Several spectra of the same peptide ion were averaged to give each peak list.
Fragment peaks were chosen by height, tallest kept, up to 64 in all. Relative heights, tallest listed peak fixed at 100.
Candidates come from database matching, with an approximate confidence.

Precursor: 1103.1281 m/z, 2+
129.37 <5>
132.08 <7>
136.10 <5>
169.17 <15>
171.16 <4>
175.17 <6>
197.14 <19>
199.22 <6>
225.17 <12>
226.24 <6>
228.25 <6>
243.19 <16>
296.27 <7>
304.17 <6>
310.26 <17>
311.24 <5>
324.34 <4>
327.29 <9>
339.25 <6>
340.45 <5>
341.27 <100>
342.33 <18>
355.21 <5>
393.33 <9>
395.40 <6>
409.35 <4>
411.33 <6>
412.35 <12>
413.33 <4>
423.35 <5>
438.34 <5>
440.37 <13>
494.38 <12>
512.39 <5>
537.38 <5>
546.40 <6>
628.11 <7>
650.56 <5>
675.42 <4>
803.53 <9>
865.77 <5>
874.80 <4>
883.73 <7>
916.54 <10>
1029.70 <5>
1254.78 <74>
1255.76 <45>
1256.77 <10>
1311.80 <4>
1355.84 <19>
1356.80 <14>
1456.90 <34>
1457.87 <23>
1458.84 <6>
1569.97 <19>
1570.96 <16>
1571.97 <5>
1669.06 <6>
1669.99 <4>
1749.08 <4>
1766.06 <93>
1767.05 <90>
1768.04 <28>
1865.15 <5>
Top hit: LQVVPVLTTPQLIQELEER [99%]
Formula: C99H169N25O31
Theoretical neutral mass: 2204.2416 Da
Explained intensity: 70%
Bonds covered: 14 of 18
Order taken from the database: L1-V3, P10-Q11, L16-E17
Annotation:
* 175.17 = y1
* 304.17 = y2
* 546.40 = y4
* 675.42 = y5
* 803.53 = y6
* 916.54 = y7
* 1029.70 = y8
* 1254.78 = y10
* 628.11 = y10++
* 1355.84 = y11
* 1456.90 = y12
* 1569.97 = y13
* 1669.06 = y14
* 1766.06 = y15
* 883.73 = y15++
* 1865.15 = y16
* 341.27 = b3
* 440.37 = b4
* 537.38 = b5
* 1749.08 = y15-NH3
* 225.17 = b2-NH3
* 324.34 = b3-NH3
* 423.35 = b4-NH3
* 412.35 = a4
* 1255.76 = y10 M+1
* 1356.80 = y11 M+1
* 1457.87 = y12 M+1
* 1570.96 = y13 M+1
* 1669.99 = y14 M+1
* 1767.05 = y15 M+1

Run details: The biological source of the sample is Zea mays. The method of fragmentation was HCD. Expect fragment mass errors of up to 0.5 m/z.